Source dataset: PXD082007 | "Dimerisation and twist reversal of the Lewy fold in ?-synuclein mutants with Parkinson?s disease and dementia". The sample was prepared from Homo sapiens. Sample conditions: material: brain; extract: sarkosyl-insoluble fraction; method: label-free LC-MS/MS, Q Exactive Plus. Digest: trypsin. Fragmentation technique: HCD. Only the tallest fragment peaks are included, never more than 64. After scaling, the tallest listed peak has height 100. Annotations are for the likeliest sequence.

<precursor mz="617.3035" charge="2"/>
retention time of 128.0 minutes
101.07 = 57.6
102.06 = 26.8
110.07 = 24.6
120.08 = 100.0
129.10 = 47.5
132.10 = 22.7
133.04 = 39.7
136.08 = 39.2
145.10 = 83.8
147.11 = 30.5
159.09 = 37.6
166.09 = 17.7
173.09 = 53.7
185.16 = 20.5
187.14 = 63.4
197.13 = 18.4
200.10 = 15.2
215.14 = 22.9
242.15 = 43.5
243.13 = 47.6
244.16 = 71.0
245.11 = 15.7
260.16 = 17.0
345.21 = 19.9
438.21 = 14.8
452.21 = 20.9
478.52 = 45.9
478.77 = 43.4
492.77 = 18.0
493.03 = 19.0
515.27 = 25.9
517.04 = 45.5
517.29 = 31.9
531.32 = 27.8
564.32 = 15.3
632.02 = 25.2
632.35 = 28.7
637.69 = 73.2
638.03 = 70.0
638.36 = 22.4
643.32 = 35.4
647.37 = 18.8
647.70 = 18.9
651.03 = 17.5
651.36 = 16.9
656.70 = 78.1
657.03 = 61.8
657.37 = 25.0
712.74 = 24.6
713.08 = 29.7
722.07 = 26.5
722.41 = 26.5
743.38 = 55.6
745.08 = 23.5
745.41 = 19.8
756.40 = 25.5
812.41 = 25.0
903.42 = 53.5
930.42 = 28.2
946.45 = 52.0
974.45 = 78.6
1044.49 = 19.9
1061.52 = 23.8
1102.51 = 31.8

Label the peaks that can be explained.
132.10 y1 | 260.16 y2 | 1061.52 y8 | 173.09 b2 | 515.27 b4 | 743.38 b6 | 903.42 b7 | 452.21 b7++ | 974.45 b8 | 1102.51 b9 | 242.15 y2-H2O | 243.13 y2-NH3 | 1044.49 y8-NH3 | 145.10 a2 | 946.45 a8 | 101.07 immonium Q | 133.04 immonium C(cam) | 159.09 immonium W

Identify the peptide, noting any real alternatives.
TAWRLDC[Carbamidomethyl]AQL
Posterior probability: 99%

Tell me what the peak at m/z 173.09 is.
You are looking at b2 at m/z 173.09, which corresponds to the first 2 residues (TA), charge 1+.

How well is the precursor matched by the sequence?
The m/z calculates to 617.3059, so the error is -3.8 ppm.

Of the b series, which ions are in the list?
b2, b4, b6, b7, b8 and b9.

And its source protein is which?
2',3'-cyclic-nucleotide 3'-phosphodiesterase (CNP, P09543), residues 152 to 161.